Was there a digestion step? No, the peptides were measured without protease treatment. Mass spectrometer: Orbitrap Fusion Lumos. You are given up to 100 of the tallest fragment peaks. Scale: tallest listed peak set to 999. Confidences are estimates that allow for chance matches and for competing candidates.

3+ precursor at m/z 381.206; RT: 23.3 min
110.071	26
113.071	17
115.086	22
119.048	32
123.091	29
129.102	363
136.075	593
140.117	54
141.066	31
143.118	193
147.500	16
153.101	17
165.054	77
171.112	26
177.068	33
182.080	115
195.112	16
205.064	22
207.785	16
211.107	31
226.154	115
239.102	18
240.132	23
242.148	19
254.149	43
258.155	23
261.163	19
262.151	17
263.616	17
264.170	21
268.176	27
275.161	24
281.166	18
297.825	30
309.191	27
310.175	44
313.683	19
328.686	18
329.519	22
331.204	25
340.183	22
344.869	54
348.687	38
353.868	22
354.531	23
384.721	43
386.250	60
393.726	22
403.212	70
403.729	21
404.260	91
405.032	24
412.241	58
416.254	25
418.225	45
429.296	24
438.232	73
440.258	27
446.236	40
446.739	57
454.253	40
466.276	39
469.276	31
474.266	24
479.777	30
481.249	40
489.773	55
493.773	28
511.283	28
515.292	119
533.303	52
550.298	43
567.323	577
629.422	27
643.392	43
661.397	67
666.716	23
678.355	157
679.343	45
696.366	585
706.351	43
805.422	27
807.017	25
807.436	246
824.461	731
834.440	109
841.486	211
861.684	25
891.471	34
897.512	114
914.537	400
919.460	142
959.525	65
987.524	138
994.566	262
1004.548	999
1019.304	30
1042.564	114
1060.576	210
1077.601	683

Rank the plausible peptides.
* M[Oxidation]GIKETRKY: very strong, 99%

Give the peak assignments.
182.08 (y1+); 310.18 (y2+); 466.28 (y3+); 567.32 (y4+); 696.37 (y5+); 348.69 (y5++); 824.46 (y6+); 469.28 (y7++); 994.57 (y8+); 205.06 (b2+); 550.30 (y4-NH3+); 275.16 (y4-H2O++); 678.36 (y5-H2O+); 679.34 (y5-NH3+); 807.44 (y6-NH3+); 403.73 (y6-H2O++); 141.07 (b2-CH4SO+); 254.15 (b3-CH4SO+); 511.28 (b5-CH4SO+); 177.07 (a2+); 386.25 (int(TRK)); 515.29 (int(KETR)); 136.08 (imm(Y))

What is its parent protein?
Large ribosomal subunit protein uL24m (MRPL24, Q96A35, Homo sapiens), residues 202 to 210.